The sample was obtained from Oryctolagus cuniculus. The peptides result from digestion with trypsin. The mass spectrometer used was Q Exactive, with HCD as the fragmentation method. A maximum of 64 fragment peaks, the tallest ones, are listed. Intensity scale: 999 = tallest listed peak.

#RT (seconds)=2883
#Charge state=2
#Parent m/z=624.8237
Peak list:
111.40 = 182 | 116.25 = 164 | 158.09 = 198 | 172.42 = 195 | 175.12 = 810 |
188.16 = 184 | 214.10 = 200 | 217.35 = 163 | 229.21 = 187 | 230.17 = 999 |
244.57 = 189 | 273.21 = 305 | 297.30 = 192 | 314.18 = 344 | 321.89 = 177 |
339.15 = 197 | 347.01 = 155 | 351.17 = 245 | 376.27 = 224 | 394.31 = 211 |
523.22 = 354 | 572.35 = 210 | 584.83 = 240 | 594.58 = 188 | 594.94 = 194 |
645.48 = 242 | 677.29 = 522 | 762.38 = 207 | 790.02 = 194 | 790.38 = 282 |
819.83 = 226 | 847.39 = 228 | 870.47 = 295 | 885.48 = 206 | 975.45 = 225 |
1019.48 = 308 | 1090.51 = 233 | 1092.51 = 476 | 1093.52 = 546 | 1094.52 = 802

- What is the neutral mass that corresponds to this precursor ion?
  From (m/z − 1.00728) × 2 we get 1247.633 Da.

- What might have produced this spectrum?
  [+229.1629]-C[+45.9877]SGPGLGAGVR
Assignment confidence: 0.99
Other contenders: none

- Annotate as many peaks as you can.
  [(158.09, "y1-NH3"), (175.12, "y1"), (230.17, "tag ion"), (314.18, "y3-NH3"), (351.17, "a1"), (523.22, "b3"), (572.35, "y6"), (677.29, "b5"), (762.38, "a6"), (790.38, "b6"), (847.39, "b7"), (870.47, "y10"), (975.45, "b9")]